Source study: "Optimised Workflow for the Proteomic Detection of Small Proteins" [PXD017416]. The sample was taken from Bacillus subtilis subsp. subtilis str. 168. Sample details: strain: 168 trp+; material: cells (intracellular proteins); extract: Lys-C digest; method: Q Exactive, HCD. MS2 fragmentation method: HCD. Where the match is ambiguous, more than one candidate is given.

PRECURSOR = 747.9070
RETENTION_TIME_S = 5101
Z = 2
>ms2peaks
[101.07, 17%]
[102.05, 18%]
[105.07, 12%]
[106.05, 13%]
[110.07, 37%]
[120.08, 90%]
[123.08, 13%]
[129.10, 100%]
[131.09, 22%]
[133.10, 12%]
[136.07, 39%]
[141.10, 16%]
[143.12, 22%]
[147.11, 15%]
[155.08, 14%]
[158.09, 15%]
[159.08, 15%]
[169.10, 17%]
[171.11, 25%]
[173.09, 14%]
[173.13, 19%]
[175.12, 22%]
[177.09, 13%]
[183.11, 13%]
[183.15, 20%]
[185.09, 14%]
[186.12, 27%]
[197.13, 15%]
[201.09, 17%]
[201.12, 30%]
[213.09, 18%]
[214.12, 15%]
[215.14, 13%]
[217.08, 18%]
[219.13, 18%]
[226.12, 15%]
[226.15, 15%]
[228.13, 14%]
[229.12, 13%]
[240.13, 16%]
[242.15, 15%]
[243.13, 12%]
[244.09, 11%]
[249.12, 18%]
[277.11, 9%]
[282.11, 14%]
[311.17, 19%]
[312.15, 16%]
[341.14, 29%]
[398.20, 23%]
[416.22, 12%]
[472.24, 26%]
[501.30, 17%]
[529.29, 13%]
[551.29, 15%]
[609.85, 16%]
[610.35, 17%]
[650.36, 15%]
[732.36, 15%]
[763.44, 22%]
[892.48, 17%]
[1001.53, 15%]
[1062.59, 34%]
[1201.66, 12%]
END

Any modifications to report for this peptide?
No, none to report.

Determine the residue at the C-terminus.
Arginine, written R.

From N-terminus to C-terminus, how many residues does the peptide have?
It has 13 residues.

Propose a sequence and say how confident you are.
FERGLELVGVGYR
Reliability: almost certain

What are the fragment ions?
y1: 175.12
y5: 551.29
y6: 650.36
y7: 763.44
y8: 892.48
y10: 1062.59
y11++: 609.85
b2: 277.11
b6: 732.36
b9: 1001.53
y1-NH3: 158.09
y11-NH3: 1201.66
a2: 249.12
internal-GVG: 214.12
immonium E: 102.05
immonium F: 120.08
immonium Y: 136.07
y11++ isotope: 610.35

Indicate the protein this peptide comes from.
Large ribosomal subunit protein uL6 (rplF, P46898), residues 84 to 96.

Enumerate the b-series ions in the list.
b2, b6 and b9.

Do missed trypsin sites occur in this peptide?
Total missed: 1 (after R3).

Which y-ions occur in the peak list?
y1, y5, y6, y7, y8, y10 and y11.